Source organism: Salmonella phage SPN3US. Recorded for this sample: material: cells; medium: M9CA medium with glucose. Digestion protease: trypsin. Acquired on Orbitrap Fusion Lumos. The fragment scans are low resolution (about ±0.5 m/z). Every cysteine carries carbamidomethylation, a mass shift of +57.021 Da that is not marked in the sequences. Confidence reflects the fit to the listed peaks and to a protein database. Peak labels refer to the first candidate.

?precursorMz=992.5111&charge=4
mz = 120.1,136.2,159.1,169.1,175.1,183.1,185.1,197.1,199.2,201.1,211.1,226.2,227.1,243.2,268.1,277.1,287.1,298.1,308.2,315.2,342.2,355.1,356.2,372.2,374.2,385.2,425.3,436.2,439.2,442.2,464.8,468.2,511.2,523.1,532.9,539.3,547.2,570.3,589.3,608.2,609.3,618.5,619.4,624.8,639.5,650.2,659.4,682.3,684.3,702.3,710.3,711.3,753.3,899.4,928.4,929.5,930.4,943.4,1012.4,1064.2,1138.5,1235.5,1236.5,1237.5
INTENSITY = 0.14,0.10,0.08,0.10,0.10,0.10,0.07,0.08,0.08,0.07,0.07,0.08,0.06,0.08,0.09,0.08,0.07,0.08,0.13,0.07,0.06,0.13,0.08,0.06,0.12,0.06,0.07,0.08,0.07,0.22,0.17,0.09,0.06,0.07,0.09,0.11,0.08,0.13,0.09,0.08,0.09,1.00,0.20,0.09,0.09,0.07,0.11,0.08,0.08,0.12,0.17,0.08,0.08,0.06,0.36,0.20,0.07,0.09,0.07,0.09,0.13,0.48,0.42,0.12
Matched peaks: 175.1 y1 +R, 442.2 y4 +PGL, 702.3 y6 +FL, 928.4 y8 +PE, 464.8 y8²⁺, 1138.5 y10 +PL, 1235.5 y11 +P, 618.5 y11²⁺, 547.2 b5, 710.3 b6 +Y, 468.2 b8²⁺ +PQ, 1064.2 b9 +E, 589.3 b10²⁺ +I, 624.8 b11²⁺ +A, 425.3 y4-NH3, 684.3 y6-H2O, 120.1 immonium F, 711.3 b6 M+1, 929.5 y8 M+1, 1236.5 y11 M+1
First choice: AAFEQYPQEIASIIVEPVAGNMNCVPPLPEFLPGLR (fairly confident, 90%)
Calculated mass: 3966.0060 Da | Precursor mass error: +2.3 ppm | Bonds covered: 12 of 35 | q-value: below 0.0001 | Order not shown by the fragments: A1-Q5, P7-Q8, S12-V25, P27-L28, P29-E30, F31-L32, P33-L35